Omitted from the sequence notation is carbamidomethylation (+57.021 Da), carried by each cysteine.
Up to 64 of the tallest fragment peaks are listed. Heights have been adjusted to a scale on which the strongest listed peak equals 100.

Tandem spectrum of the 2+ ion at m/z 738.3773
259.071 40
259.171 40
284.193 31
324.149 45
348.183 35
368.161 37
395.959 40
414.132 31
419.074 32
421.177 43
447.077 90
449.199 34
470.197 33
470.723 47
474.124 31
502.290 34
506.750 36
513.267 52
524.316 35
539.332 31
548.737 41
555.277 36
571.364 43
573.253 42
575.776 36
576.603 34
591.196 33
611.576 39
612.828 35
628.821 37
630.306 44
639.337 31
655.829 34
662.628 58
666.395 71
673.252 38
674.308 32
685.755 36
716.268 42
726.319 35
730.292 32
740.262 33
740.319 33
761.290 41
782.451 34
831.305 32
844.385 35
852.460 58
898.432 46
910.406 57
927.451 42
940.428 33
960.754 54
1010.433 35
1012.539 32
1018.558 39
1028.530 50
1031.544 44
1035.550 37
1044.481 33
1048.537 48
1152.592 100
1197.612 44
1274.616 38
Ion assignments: none made
Peptide: no confident match
Precursor neutral mass: 1474.740 Da

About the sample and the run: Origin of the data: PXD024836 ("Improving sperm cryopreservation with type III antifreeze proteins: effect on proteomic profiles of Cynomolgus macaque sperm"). Recorded for this sample: organism: Macaca fascicularis; material: sperm. Cleavage enzyme: trypsin. Acquired on timsTOF Pro.